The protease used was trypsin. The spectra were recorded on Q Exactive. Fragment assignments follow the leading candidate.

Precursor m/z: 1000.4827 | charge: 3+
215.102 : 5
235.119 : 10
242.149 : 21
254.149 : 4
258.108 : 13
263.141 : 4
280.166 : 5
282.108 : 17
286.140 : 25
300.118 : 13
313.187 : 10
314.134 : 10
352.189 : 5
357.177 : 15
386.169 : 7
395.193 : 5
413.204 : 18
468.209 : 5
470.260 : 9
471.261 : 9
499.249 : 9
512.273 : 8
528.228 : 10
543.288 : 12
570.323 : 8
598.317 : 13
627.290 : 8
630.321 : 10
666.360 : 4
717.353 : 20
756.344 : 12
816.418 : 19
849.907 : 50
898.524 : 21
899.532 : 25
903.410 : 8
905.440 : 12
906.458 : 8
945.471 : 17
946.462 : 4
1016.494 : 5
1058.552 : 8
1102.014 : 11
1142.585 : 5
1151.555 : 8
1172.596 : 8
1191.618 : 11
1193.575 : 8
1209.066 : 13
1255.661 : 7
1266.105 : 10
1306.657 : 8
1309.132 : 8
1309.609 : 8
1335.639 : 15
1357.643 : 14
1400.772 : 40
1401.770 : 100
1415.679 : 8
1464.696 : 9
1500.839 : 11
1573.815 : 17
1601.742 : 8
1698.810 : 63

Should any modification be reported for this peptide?
No, nothing to report.

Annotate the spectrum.
543.29 = y5, 630.32 = y6 +S, 717.35 = y7 +S, 816.42 = y8 +V, 945.47 = y9 +E, 1058.55 = y10 +L, 1172.60 = y11 +N, 1335.64 = y12 +Y, 1464.70 = y13 +E, 1601.74 = y14 +H, 1698.81 = y15 +P, 849.91 = y15^2, 906.46 = y16^2 +I, 1102.01 = y19^2 +EDF, 1151.56 = y20^2 +V, 1209.07 = y21^2 +D, 1309.13 = y23^2 +SL, 1357.64 = y24^2 +P, 905.44 = y24^3, 286.14 = b3 +AVD, 263.14 = y5-H2O^2, 254.15 = internal PGV, 282.11 = internal DPS-H2O, 300.12 = internal DPS, 357.18 = internal NLE, 413.20 = internal DPSL, 512.27 = internal PSLDV

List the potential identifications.
AVDPSLDVEDFIPHEYNLEVSSPGVDR
Confidence: 99%